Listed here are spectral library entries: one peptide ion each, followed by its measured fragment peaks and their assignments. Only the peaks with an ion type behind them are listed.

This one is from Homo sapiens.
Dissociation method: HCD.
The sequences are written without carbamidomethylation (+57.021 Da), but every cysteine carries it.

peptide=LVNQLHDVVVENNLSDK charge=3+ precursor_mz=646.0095
147.113 16 y(1)
185.164 100 a(2)
201.123 7 int LS
213.159 31 b(2)
243.108 18 int NQ
251.149 6 int LH
253.092 7 int HD
262.140 14 y(2)
349.171 28 y(3)
352.159 6 int HDV
356.191 9 int NQL
410.719 10 b(7)(2+)
460.251 8 b(8)(2+)
462.254 10 y(4)
493.252 12 int NQLH
576.296 13 y(5)
673.311 8 y(6)-NH3
684.840 14 y(12)(2+)
690.340 37 y(6)
801.365 10 y(7)-H2O
819.383 54 y(7)
853.924 11 y(15)-NH3(2+)
862.433 55 y(15)(2+)
862.934 63 y(15)(2+) 13C
903.451 7 y(16)-NH3(2+)
911.963 18 y(16)(2+)
918.452 56 y(8)
1017.520 25 y(9)
1116.587 11 y(10)
1231.611 17 y(11)
1368.669 15 y(12)
Chance of being right: 0.99

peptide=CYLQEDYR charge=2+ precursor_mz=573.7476
84.045 5 imm E-H2O
86.097 39 imm L/I
88.040 2 imm D
101.071 4 imm Q
102.055 4 imm E
133.043 19 a(1)
136.075 24 imm Y
158.092 3 y(1)-NH3
175.119 11 y(1)
242.150 7 int LQ
258.106 3 int QE
296.106 100 a(2)
306.092 3 b(2)-H2O
321.156 3 y(2)-NH3
324.100 35 b(2)
338.181 66 y(2)
437.184 12 b(3)
453.208 7 y(3)
564.243 2 y(4)-H2O
564.742 3 precursor-H2O(2+)
582.250 14 y(4)
692.295 4 y(5)-H2O
693.286 9 y(5)-NH3
710.308 32 y(5)
806.366 2 y(6)-NH3
823.392 49 y(6)
986.456 6 y(7)
Chance of being right: 0.99

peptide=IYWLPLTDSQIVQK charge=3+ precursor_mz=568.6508
129.102 18 y(1)-H2O
130.086 12 y(1)-NH3
136.075 73 imm Y
147.112 29 y(1)
159.091 75 imm W
183.149 29 int LP-CO
211.144 29 int LP
216.097 11 int SQ
217.081 19 int TD
249.159 72 a(2)
257.160 20 y(2)-H2O
258.144 39 y(2)-NH3
272.175 36 int WL-CO
275.170 32 y(2)
277.154 48 b(2)
300.169 25 int WL
322.154 10 int YW-CO
324.225 26 int LPL
350.149 41 int YW
374.243 43 y(3)
427.218 11 int PLTD
463.233 100 b(3)
487.327 41 y(4)
548.325 18 a(4)
555.808 49 y(10)-H2O(2+)
564.817 12 y(10)(2+)
576.317 49 b(4)
615.383 11 y(5)
642.306 22 int PLTDSQ
673.369 33 b(5)
702.413 57 y(6)
817.440 41 y(7)
918.488 59 y(8)
1031.573 11 y(9)
1110.614 11 y(10)-H2O
1128.636 21 y(10)
Chance of being right: 0.99

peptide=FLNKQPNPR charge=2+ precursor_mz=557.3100
120.082 33 imm F
175.120 27 y(1)
226.120 12 int QP
233.166 46 a(2)
243.146 10 int NK
255.147 7 y(2)-NH3
257.163 6 int KQ
261.160 7 b(2)
272.173 12 y(2)
375.205 6 b(3)
483.269 100 y(4)
594.300 8 y(5)-NH3
611.331 24 y(5)
631.364 6 b(5)
739.424 21 y(6)
853.472 35 y(7)
Chance of being right: 0.90

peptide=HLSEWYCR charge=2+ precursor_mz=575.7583
84.045 4 imm E-H2O
86.097 22 imm L/I
102.055 5 imm E
110.071 100 imm H
112.086 2 imm R-NH3
133.043 1 imm C(cam)
136.075 11 imm Y
158.092 1 y(1)-NH3
159.091 5 imm W
175.119 10 y(1)
201.124 2 int LS
223.155 69 a(2)
251.150 60 b(2)
318.122 4 y(2)-NH3
335.149 1 y(2)
338.182 1 b(3)
403.160 1 int SEW
467.223 1 b(4)
481.185 3 y(3)-NH3
498.214 3 y(3)
566.751 11 precursor-H2O(2+)
684.290 12 y(4)
813.329 7 y(5)
882.348 3 y(6)-H2O
900.364 58 y(6)
1013.449 21 y(7)
Chance of being right: 0.99